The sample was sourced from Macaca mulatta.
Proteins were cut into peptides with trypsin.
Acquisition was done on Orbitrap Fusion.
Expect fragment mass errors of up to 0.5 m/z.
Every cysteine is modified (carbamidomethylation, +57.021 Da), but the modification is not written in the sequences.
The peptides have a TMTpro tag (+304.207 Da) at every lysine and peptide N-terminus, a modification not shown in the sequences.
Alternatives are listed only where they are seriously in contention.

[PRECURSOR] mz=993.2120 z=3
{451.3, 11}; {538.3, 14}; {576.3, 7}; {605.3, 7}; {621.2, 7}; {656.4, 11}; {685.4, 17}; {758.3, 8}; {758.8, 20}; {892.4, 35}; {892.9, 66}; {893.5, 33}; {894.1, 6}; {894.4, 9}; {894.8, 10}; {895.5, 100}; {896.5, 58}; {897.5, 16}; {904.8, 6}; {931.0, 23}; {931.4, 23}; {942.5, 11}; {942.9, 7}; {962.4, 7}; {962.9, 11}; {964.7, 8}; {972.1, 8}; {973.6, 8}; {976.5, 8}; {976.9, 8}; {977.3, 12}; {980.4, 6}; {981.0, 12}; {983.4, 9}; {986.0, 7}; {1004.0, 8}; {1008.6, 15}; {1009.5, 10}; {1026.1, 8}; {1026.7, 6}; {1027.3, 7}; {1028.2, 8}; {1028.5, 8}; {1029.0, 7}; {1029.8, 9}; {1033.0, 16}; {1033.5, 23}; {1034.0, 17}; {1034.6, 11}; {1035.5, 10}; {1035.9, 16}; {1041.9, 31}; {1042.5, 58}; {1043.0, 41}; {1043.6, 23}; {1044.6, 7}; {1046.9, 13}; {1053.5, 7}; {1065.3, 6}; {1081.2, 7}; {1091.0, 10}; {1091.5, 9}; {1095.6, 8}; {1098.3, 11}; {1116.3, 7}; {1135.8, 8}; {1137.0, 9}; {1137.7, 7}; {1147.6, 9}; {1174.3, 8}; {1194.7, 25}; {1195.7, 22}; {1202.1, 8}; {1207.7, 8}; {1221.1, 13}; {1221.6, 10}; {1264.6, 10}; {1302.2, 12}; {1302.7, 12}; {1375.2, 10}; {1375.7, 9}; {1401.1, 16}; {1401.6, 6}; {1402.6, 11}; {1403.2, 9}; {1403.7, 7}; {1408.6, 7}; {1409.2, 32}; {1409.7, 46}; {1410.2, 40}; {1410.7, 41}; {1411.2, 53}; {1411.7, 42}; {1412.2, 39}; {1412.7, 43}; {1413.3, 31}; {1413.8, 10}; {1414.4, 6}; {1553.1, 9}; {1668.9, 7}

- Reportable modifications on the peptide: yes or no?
  None.

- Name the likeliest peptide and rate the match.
  #1 ASISTENFRPNFDVSIPLFSK | 0.99

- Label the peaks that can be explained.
  451.3 = y1 | 538.3 = y2 | 576.3 = b3 | 685.4 = y3 | 892.9 = b13²⁺ | 895.5 = y5 | 896.5 = y5 13C | 976.5 = b15-H2O²⁺ | 1008.6 = y6 | 1009.5 = y6 13C | 1042.5 = b16²⁺ | 1043.0 = y15²⁺ | 1091.0 = b17²⁺ | 1095.6 = y7 | 1137.7 = b8-NH3 | 1147.6 = b18²⁺ | 1194.7 = y8 | 1195.7 = y8 13C | 1202.1 = y18²⁺ | 1221.1 = b19²⁺ | 1264.6 = b20²⁺ | 1302.2 = y20²⁺ | 1668.9 = b12

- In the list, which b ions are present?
  b3, b12, b13, b16, b17, b18, b19 and b20.

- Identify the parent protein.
  Exostosin-1 (EXT1, F7F8Y3), residues 219 to 239.